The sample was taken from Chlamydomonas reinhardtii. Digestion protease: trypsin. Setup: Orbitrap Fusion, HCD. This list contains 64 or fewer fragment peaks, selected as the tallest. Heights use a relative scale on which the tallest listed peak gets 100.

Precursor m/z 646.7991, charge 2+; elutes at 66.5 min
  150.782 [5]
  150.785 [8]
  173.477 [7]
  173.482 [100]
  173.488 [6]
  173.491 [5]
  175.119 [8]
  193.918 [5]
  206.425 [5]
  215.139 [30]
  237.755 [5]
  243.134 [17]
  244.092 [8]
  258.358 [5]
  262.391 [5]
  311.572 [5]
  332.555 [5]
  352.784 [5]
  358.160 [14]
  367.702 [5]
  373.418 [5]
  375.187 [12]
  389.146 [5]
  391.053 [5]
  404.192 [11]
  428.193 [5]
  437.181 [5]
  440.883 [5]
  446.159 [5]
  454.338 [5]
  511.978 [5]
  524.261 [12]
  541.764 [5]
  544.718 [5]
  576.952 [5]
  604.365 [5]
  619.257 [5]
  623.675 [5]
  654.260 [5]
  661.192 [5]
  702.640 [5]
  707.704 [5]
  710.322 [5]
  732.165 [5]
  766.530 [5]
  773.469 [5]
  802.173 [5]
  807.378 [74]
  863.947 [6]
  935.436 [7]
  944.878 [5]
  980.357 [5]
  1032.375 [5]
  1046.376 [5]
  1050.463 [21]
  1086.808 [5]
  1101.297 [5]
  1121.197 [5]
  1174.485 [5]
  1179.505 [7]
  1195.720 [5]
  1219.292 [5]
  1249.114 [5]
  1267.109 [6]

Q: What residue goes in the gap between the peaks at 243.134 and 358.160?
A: Observed difference: 115.026. Matching residue: aspartate (D). Residue mass: 115.027.

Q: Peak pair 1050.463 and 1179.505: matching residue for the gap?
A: Here the gap is 129.042, a match for glutamate (E) with its residue mass of 129.043.

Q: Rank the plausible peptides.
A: IEDQPADWYR
Confidence in the match: secure
Alternatives: -

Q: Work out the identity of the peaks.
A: 807.38 (y6), 215.14 (a2), 1050.46 (y8), 243.13 (b2), 358.16 (b3), 524.26 (y3), 404.19 (y6++), 175.12 (y1), 1179.51 (y9), 935.44 (y7), 710.32 (y5)